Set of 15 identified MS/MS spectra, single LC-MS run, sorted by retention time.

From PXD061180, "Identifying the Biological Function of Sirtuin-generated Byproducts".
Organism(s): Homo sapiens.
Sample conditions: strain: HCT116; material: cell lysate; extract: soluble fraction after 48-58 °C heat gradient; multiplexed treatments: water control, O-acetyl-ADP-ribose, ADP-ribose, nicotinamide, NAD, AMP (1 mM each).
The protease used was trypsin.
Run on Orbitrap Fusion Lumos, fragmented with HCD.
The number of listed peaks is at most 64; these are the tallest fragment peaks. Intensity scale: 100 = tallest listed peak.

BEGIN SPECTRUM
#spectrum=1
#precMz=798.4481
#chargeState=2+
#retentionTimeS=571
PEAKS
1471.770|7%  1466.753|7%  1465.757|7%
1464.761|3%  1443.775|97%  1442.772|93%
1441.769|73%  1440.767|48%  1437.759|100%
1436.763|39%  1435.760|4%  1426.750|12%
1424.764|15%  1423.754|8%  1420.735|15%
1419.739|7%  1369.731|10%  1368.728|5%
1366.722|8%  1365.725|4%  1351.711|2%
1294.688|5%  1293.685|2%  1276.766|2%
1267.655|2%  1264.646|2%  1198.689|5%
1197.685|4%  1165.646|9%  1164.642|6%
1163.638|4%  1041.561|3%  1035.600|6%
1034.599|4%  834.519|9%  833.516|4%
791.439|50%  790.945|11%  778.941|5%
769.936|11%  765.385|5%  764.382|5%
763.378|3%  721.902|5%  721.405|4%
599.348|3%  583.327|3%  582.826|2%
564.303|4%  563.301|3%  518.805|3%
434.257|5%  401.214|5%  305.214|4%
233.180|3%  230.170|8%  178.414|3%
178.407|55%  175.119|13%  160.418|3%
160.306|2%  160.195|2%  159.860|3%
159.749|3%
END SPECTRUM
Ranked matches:
  (+304.21)-EEAEK(+304.21)PER, probability 90%
Fragment annotation: 175.119 (y1+), 401.214 (y3+), 833.516 (y4+), 434.257 (b1+), 563.301 (b2+), 763.378 (b4+), 305.214 (tag ion)

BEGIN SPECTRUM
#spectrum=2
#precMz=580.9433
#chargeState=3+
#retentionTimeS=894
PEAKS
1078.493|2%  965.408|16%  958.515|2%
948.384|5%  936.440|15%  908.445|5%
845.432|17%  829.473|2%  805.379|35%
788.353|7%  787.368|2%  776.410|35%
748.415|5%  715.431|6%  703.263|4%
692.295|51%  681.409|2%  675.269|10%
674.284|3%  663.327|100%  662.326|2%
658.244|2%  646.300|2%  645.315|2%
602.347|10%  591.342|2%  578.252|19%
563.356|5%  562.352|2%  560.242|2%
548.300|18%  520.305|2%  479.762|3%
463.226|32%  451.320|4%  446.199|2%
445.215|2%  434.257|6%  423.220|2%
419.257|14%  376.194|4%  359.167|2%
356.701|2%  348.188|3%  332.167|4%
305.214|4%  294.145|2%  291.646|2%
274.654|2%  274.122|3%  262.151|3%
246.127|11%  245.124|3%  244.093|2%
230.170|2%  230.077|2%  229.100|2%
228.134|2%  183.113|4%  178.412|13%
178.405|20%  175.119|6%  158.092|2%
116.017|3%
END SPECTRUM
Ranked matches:
  (+304.21)-NEDLC(+57.02)LNDSNSR, probability 99%
Fragment annotation: 175.119 (y1+), 262.151 (y2+), 376.194 (y3+), 463.226 (y4+), 578.252 (y5+), 692.295 (y6+), 805.379 (y7+), 965.408 (y8+), 1078.493 (y9+), 419.257 (b1+), 548.300 (b2+), 663.327 (b3+), 776.410 (b4+), 936.440 (b5+), 158.092 (y1-NH3+), 245.124 (y2-NH3+), 359.167 (y3-NH3+), 445.215 (y4-H2O+), 446.199 (y4-NH3+), 560.242 (y5-H2O+), 674.284 (y6-H2O+), 675.269 (y6-NH3+), 787.368 (y7-H2O+), 788.353 (y7-NH3+), 948.384 (y8-NH3+), 645.315 (b3-H2O+), 646.300 (b3-NH3+), 520.305 (a2+), 748.415 (a4+), 908.445 (a5+), 228.134 (LN internal), 230.077 (ND internal), 246.127 (LC(+57.02)-CO internal), 274.122 (LC(+57.02) internal), 305.214 (tag ion)

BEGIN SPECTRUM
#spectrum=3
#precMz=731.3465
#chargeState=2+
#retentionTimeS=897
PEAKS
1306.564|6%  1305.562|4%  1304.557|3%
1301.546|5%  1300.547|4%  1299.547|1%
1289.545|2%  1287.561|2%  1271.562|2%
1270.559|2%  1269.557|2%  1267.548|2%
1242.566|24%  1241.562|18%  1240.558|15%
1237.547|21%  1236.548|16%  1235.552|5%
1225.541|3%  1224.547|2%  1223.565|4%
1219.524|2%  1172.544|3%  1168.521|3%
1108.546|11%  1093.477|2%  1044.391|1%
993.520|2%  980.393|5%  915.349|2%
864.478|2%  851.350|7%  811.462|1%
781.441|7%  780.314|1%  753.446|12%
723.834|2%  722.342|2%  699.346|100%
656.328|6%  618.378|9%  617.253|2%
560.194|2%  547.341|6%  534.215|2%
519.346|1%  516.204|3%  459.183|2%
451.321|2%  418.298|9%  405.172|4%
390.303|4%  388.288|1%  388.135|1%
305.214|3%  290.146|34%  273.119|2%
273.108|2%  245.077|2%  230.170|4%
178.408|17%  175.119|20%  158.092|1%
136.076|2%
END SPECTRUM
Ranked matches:
  (+304.21)-IEAYM(+15.99)EDDR, probability 99%
Fragment annotation: 175.119 (y1+), 290.146 (y2+), 405.172 (y3+), 534.215 (y4+), 915.349 (y7+), 1044.391 (y8+), 418.298 (b1+), 547.341 (b2+), 618.378 (b3+), 781.441 (b4+), 1172.544 (b7+), 1287.561 (b8+), 158.092 (y1-NH3+), 273.119 (y2-NH3+), 516.204 (y4-H2O+), 617.253 (y5-CH4SO+), 780.314 (y6-CH4SO+), 851.350 (y7-CH4SO+), 980.393 (y8-CH4SO+), 864.478 (b5-CH4SO+), 993.520 (b6-CH4SO+), 1108.546 (b7-CH4SO+), 1269.557 (b8-H2O+), 390.303 (a1+), 519.346 (a2+), 753.446 (a4+), 699.346 (p-CH4SO++), 722.342 (p-H2O++), 136.076 (imm. Y), 305.214 (tag ion), 1270.559 (b8-H2O+ M+1), 1271.562 (b8-H2O+ M+2)

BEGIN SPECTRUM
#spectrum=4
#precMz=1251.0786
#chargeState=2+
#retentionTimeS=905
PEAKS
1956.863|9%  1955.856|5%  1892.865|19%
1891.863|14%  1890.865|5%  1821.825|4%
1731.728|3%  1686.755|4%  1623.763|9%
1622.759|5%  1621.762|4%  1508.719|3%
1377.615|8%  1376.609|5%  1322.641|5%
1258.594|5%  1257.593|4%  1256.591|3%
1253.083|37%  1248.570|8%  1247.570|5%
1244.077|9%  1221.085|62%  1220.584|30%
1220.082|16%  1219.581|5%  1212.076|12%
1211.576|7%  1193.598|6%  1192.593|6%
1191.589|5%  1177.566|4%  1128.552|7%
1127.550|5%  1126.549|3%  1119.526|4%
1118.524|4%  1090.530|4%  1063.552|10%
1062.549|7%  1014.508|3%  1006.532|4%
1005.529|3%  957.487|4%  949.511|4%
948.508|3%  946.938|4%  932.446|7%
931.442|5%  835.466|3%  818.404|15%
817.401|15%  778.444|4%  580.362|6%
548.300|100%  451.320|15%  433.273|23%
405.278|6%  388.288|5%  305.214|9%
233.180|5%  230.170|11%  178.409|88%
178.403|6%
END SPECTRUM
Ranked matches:
  (+304.21)-QDPGDNWEEGGGGGGGM(+15.99)EK(+304.21), probability 90%
Fragment annotation: 451.320 (y1+), 580.362 (y2+), 1126.549 (y10+), 433.273 (b1+), 548.300 (b2+), 817.401 (b5+), 931.442 (b6+), 948.508 (y8-CH4SO+), 1005.529 (y9-CH4SO+), 1062.549 (y10-CH4SO+), 1191.589 (y11-CH4SO+), 405.278 (a1+), 305.214 (tag ion), 818.404 (b5+ M+1), 1006.532 (y9-CH4SO+ M+1), 1192.593 (y11-CH4SO+ M+1), 1193.598 (y11-CH4SO+ M+2)

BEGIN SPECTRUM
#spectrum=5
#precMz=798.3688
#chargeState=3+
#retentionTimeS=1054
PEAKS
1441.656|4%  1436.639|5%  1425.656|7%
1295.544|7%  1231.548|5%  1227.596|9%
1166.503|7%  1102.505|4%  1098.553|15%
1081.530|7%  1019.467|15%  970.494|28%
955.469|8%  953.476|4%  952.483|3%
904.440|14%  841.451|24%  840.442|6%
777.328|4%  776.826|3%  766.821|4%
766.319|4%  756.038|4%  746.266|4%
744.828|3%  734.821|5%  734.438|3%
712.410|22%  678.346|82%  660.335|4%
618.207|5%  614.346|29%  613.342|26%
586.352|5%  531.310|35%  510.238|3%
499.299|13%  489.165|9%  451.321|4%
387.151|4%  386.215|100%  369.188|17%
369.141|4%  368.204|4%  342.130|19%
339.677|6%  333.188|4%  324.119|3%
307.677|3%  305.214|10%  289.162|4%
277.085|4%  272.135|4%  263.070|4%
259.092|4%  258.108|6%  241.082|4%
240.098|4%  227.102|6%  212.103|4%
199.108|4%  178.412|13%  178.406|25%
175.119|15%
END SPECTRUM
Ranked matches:
  (+304.21)-PEM(+15.99)PEDM(+15.99)EQEEVNIPNR, probability 99%
Fragment annotation: 175.119 (y1+), 289.162 (y2+), 386.215 (y3+), 499.299 (y4+), 613.342 (y5+), 712.410 (y6+), 841.451 (y7+), 970.494 (y8+), 1098.553 (y9+), 1227.596 (y10+), 531.310 (b2+), 678.346 (b3+), 904.440 (b5+), 1019.467 (b6+), 1166.503 (b7+), 1295.544 (b8+), 272.135 (y2-NH3+), 368.204 (y3-H2O+), 369.188 (y3-NH3+), 952.483 (y8-H2O+), 953.476 (y8-NH3+), 1081.530 (y9-NH3+), 1425.656 (y12-CH4SO+), 614.346 (b3-CH4SO+), 660.335 (b3-H2O+), 840.442 (b5-CH4SO+), 955.469 (b6-CH4SO+), 1102.505 (b7-CH4SO+), 1231.548 (b8-CH4SO+), 199.108 (PE-CO internal), 212.103 (PN internal), 227.102 (PE internal), 240.098 (EQ-H2O internal), 241.082 (EE-H2O internal), 258.108 (EQ internal), 259.092 (EE internal), 263.070 (DM(+15.99) internal), 277.085 (EM(+15.99) internal), 324.119 (PED-H2O internal), 342.130 (PED internal), 369.141 (EQE-H2O internal), 387.151 (EQE internal), 489.165 (M(+15.99)PED internal), 618.207 (PEDM(+15.99)E internal), 746.266 (PEDM(+15.99)EQ internal), 305.214 (tag ion)

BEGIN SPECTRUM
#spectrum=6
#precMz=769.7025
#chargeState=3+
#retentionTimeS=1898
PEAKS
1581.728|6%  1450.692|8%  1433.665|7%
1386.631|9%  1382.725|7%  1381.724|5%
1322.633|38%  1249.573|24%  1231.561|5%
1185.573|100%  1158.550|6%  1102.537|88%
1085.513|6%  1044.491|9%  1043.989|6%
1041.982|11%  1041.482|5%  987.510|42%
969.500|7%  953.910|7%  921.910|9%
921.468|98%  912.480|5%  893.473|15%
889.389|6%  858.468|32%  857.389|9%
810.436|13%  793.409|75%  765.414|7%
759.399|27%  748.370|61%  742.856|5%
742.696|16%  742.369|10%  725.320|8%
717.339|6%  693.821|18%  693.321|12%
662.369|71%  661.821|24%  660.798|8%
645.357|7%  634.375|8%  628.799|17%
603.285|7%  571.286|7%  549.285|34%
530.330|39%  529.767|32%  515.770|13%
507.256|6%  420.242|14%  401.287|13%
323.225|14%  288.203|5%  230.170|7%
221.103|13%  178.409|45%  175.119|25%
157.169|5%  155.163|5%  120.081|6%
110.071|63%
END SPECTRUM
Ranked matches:
  (+304.21)-DELMQHM(+15.99)DEVNDELIR, probability 99%
Fragment annotation: 175.119 (y1+), 288.203 (y2+), 401.287 (y3+), 530.330 (y4+), 645.357 (y5+), 759.399 (y6+), 858.468 (y7+), 987.510 (y8+), 1102.537 (y9+), 1249.573 (y10+), 1386.631 (y11+), 693.821 (y11++), 420.242 (b1+), 549.285 (b2+), 662.369 (b3+), 793.409 (b4+), 921.468 (b5+), 529.767 (b6++), 603.285 (b7++), 660.798 (b8++), 725.320 (b9++), 889.389 (b12++), 953.910 (b13++), 742.369 (y6-NH3+), 969.500 (y8-H2O+), 1085.513 (y9-NH3+), 1185.573 (y10-CH4SO+), 1231.561 (y10-H2O+), 1322.633 (y11-CH4SO+), 661.821 (y11-CH4SO++), 1450.692 (y12-CH4SO+), 1581.728 (y13-CH4SO+), 634.375 (a3+), 765.414 (a4+), 893.473 (a5+), 748.370 (p-CH4SO+++), 110.071 (imm. H)

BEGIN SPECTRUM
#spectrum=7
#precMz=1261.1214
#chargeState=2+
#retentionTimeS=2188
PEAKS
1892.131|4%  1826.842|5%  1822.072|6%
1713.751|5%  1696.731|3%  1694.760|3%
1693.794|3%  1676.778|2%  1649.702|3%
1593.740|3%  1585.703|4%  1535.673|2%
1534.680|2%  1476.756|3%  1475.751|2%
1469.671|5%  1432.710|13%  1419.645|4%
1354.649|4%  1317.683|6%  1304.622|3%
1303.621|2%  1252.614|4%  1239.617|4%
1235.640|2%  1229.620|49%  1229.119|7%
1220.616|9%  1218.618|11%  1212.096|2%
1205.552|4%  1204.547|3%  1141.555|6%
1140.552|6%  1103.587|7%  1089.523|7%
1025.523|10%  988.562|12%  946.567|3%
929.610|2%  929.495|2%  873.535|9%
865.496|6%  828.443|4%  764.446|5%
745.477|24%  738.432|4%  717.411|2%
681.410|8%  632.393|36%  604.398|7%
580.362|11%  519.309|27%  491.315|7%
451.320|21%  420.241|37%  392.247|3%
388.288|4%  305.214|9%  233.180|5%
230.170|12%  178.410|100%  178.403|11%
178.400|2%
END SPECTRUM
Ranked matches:
  (+304.21)-DVILQDDDVDC(+57.02)TM(+15.99)TEK(+304.21), probability 99%
Fragment annotation: 451.320 (y1+), 580.362 (y2+), 681.410 (y3+), 828.443 (y4+), 929.495 (y5+), 1089.523 (y6+), 1204.547 (y7+), 1303.621 (y8+), 420.241 (b1+), 519.309 (b2+), 632.393 (b3+), 745.477 (b4+), 873.535 (b5+), 988.562 (b6+), 1103.587 (b7+), 1218.618 (b8+), 1317.683 (b9+), 1432.710 (b10+), 1693.794 (b12+), 764.446 (y4-CH4SO+), 865.496 (y5-CH4SO+), 1025.523 (y6-CH4SO+), 1140.552 (y7-CH4SO+), 1239.617 (y8-CH4SO+), 1354.649 (y9-CH4SO+), 1469.671 (y10-CH4SO+), 392.247 (a1+), 491.315 (a2+), 604.398 (a3+), 1229.119 (p-CH4SO++), 1252.614 (p-NH3++), 305.214 (tag ion), 1141.555 (y7-CH4SO+ M+1), 1205.552 (y7+ M+1), 1304.622 (y8+ M+1)

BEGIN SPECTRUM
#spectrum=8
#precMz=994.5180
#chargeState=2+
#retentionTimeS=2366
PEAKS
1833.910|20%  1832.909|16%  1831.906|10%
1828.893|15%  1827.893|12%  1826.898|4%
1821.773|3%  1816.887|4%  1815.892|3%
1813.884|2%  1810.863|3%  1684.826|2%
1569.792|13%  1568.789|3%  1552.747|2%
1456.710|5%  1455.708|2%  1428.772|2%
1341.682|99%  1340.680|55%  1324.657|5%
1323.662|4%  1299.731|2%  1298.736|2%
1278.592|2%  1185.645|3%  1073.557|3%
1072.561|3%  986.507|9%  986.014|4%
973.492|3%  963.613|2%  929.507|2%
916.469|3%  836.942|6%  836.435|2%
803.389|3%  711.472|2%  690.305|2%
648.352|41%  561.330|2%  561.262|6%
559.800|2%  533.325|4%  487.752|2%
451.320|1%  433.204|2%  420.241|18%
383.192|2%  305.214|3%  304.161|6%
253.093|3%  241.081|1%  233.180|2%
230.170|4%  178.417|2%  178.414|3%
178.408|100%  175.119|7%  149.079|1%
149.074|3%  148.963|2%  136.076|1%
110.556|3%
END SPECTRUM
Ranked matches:
  (+304.21)-DLDPNNVIIEQEER, probability 99%
Fragment annotation: 175.119 (y1+), 304.161 (y2+), 433.204 (y3+), 561.262 (y4+), 690.305 (y5+), 803.389 (y6+), 916.469 (y7+), 1340.680 (y11+), 1455.708 (y12+), 1568.789 (y13+), 420.241 (b1+), 533.325 (b2+), 648.352 (b3+), 973.492 (b6+), 1072.561 (b7+), 1185.645 (b8+), 1298.736 (b9+), 1323.662 (y11-NH3+), 305.214 (tag ion), 1073.557 (b7+ M+1), 1299.731 (b9+ M+1), 1324.657 (y11-NH3+ M+1)

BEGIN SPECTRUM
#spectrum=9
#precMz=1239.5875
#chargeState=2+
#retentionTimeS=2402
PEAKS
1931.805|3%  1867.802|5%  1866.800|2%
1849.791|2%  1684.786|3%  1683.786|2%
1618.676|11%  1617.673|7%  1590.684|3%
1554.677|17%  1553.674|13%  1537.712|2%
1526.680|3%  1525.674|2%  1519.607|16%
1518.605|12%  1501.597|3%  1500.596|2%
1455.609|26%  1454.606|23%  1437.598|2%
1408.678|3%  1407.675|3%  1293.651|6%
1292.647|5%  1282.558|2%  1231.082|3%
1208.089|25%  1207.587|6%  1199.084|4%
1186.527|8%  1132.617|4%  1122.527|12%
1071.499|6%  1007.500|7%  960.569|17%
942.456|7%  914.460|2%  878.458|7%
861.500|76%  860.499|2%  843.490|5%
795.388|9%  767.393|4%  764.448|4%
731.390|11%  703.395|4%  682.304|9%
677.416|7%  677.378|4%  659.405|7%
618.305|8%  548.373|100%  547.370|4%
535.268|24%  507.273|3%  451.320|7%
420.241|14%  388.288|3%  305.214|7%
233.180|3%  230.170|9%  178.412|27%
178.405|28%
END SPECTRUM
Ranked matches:
  (+304.21)-DDM(+15.99)IFEDC(+57.02)GDVPSEPK(+304.21), probability 99%
Fragment annotation: 451.320 (y1+), 548.373 (y2+), 677.416 (y3+), 764.448 (y4+), 861.500 (y5+), 960.569 (y6+), 1132.617 (y8+), 1292.647 (y9+), 1407.675 (y10+), 1683.786 (y12+), 420.241 (b1+), 535.268 (b2+), 682.304 (b3+), 795.388 (b4+), 942.456 (b5+), 1071.499 (b6+), 1186.527 (b7+), 1518.605 (b10+), 1617.673 (b11+), 659.405 (y3-H2O+), 843.490 (y5-H2O+), 618.305 (b3-CH4SO+), 731.390 (b4-CH4SO+), 878.458 (b5-CH4SO+), 1007.500 (b6-CH4SO+), 1122.527 (b7-CH4SO+), 1282.558 (b8-CH4SO+), 1454.606 (b10-CH4SO+), 1500.596 (b10-H2O+), 1553.674 (b11-CH4SO+), 1866.800 (b14-CH4SO+), 507.273 (a2+), 767.393 (a4+), 914.460 (a5+), 1207.587 (p-CH4SO++), 1231.082 (p-NH3++), 305.214 (tag ion), 1293.651 (y9+ M+1), 1408.678 (y10+ M+1), 1455.609 (b10-CH4SO+ M+1), 1501.597 (b10-H2O+ M+1), 1519.607 (b10+ M+1), 1554.677 (b11-CH4SO+ M+1), 1618.676 (b11+ M+1), 1684.786 (y12+ M+1), 1867.802 (b14-CH4SO+ M+1)

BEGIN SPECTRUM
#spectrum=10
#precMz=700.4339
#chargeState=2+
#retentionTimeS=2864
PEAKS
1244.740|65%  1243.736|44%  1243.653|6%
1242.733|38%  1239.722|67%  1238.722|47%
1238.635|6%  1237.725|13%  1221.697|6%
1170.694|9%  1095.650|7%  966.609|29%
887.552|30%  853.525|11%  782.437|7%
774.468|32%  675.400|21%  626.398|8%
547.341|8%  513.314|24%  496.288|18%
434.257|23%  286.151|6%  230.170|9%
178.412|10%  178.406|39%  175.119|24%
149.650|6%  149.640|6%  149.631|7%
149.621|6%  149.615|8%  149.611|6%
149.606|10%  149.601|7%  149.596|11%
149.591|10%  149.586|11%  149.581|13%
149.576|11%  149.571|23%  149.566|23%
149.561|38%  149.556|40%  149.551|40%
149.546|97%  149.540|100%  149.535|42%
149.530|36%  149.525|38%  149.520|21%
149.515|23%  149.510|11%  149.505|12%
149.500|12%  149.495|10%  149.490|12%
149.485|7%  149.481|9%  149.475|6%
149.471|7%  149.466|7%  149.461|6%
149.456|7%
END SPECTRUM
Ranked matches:
  (+304.21)-EIQVIPLQR, probability 99%
Fragment annotation: 175.119 (y1+), 513.314 (y4+), 626.398 (y5+), 853.525 (y7+), 966.609 (y8+), 434.257 (b1+), 547.341 (b2+), 675.400 (b3+), 774.468 (b4+), 887.552 (b5+), 286.151 (y2-NH3+), 496.288 (y4-NH3+)

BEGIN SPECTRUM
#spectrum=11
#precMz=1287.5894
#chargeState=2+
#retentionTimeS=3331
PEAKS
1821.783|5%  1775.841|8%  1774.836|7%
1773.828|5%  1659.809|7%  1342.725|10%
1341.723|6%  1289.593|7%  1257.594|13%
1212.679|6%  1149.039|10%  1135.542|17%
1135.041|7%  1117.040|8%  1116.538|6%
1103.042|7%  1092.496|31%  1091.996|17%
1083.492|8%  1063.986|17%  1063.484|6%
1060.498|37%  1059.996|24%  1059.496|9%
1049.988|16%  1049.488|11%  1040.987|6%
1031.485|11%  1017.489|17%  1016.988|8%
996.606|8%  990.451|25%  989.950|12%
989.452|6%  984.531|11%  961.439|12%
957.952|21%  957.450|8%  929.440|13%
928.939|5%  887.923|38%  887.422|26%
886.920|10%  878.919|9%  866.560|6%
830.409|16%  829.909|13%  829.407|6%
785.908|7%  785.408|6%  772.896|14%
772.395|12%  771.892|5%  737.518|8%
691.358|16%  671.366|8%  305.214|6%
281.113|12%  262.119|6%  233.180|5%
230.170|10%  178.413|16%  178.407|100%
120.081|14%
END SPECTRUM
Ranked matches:
  (+304.21)-K(+304.21)EESEESDDDM(+15.99)GFGLFD, probability 90%
Fragment annotation: 281.113 (y2+), 737.518 (b1+), 866.560 (b2+), 771.892 (b8++), 829.407 (b9++), 886.920 (b10++), 120.081 (imm. F), 305.214 (tag ion)

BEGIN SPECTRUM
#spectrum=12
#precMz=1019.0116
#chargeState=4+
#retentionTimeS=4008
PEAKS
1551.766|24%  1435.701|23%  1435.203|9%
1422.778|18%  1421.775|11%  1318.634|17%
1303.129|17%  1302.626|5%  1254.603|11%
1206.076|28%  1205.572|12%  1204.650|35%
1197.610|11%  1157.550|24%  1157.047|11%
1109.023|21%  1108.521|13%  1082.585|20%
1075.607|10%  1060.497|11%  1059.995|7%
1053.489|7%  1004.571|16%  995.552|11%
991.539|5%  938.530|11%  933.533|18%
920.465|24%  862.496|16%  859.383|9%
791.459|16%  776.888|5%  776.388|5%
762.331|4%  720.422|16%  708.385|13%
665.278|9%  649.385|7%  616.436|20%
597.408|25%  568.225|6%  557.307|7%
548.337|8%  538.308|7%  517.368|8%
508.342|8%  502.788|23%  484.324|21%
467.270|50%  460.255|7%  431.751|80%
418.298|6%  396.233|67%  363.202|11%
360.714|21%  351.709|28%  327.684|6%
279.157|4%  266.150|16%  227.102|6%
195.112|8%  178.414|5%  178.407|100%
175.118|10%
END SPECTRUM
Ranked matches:
  (+304.21)-TAATAAAAAAEPPAPPPPPPPEEDPEQDSGPEDLPLVR, probability 99%
Fragment annotation: 175.118 (y1+), 484.324 (y4+), 597.408 (y5+), 938.530 (y8+), 995.552 (y9+), 1082.585 (y10+), 1197.610 (y11+), 1551.766 (y14+), 776.388 (y14++), 1059.995 (y19++), 1108.521 (y20++), 1157.047 (y21++), 1205.572 (y22++), 1302.626 (y24++), 1435.203 (y27++), 548.337 (b3+), 649.385 (b4+), 720.422 (b5+), 791.459 (b6+), 862.496 (b7+), 933.533 (b8+), 1004.571 (b9+), 1075.607 (b10+), 1204.650 (b11+), 266.150 (PPA internal), 363.202 (PPAP internal), 460.255 (PPAPP internal), 557.307 (PPAPPP internal), 568.225 (PPEED internal), 665.278 (PPPEED internal), 776.888 (y14++ M+1), 1060.497 (y19++ M+1), 1109.023 (y20++ M+1), 1157.550 (y21++ M+1), 1206.076 (y22++ M+1), 1435.701 (y27++ M+1)

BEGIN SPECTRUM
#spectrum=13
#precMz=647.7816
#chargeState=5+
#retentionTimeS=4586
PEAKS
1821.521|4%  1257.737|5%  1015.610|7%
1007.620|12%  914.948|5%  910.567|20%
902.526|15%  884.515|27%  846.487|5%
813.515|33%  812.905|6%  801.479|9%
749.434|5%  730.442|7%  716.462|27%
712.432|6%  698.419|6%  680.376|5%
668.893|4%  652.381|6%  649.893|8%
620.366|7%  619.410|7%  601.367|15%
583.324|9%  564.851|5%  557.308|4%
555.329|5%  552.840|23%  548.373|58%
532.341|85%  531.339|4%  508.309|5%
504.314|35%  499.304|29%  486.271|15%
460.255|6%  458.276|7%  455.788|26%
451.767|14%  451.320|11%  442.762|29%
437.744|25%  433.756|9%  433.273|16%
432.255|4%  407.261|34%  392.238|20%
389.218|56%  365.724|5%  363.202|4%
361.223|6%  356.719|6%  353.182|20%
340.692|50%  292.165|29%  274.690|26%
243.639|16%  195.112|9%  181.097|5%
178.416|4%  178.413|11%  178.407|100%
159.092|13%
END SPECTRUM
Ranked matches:
  (+304.21)-GAVPTATIIEPPPPPPPPPPPPPPAPK(+304.21), probability 99%
Fragment annotation: 451.320 (y1+), 548.373 (y2+), 274.690 (y2++), 619.410 (y3+), 716.462 (y4+), 813.515 (y5+), 407.261 (y5++), 910.567 (y6+), 455.788 (y6++), 1007.620 (y7+), 504.314 (y7++), 552.840 (y8++), 601.367 (y9++), 649.893 (y10++), 698.419 (y11++), 433.273 (b2+), 532.341 (b3+), 730.442 (b5+), 801.479 (b6+), 902.526 (b7+), 1015.610 (b8+), 1257.737 (b10+), 712.432 (b5-H2O+), 884.515 (b7-H2O+), 195.112 (PP internal), 292.165 (PPP internal), 363.202 (PPPA internal), 389.218 (PPPP internal), 460.255 (PPPPA internal), 486.271 (PPPPP internal), 557.308 (PPPPPA internal), 583.324 (PPPPPP internal)

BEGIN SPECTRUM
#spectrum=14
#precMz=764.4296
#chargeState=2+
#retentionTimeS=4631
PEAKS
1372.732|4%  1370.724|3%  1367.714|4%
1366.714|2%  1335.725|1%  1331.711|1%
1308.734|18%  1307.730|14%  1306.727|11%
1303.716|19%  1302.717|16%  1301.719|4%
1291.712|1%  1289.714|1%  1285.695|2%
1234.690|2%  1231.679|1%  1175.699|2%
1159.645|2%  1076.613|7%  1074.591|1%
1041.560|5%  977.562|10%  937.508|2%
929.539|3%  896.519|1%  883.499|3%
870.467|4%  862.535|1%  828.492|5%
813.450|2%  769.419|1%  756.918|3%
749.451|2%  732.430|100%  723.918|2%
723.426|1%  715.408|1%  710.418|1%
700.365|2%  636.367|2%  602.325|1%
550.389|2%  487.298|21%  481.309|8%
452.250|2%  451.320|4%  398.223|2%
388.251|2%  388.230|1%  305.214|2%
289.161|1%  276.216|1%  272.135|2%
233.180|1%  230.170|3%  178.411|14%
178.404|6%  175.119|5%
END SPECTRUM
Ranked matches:
  (+304.21)-M(+15.99)FTLLDVVNR, probability 99%
Fragment annotation: 175.119 (y1+), 289.161 (y2+), 388.230 (y3+), 487.298 (y4+), 602.325 (y5+), 715.408 (y6+), 828.492 (y7+), 929.539 (y8+), 1076.613 (y9+), 452.250 (b1+), 700.365 (b3+), 813.450 (b4+), 1041.560 (b6+), 272.135 (y2-NH3+), 636.367 (b3-CH4SO+), 749.451 (b4-CH4SO+), 862.535 (b5-CH4SO+), 977.562 (b6-CH4SO+), 1175.699 (b8-CH4SO+), 1335.725 (b9-H2O+), 732.430 (p-CH4SO++), 305.214 (tag ion)

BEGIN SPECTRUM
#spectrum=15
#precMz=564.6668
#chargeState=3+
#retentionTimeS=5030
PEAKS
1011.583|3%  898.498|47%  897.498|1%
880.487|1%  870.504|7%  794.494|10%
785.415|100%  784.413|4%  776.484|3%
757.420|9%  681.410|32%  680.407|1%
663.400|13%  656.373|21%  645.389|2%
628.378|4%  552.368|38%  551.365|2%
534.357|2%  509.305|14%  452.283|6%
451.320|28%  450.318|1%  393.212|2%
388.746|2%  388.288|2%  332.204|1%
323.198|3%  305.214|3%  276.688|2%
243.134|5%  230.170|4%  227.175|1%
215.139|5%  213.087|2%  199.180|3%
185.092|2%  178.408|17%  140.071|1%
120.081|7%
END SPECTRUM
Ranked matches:
  (+304.21)-FGFEIIETK(+304.21), probability 99%
Fragment annotation: 451.320 (y1+), 552.368 (y2+), 276.688 (y2++), 681.410 (y3+), 794.494 (y4+), 452.283 (b1+), 509.305 (b2+), 656.373 (b3+), 785.415 (b4+), 898.498 (b5+), 1011.583 (b6+), 534.357 (y2-H2O+), 663.400 (y3-H2O+), 332.204 (y3-H2O++), 776.484 (y4-H2O+), 388.746 (y4-H2O++), 880.487 (b5-H2O+), 628.378 (a3+), 757.420 (a4+), 870.504 (a5+), 199.180 (II-CO internal), 215.139 (EI-CO internal), 227.175 (II internal), 243.134 (EI internal), 120.081 (imm. F), 305.214 (tag ion)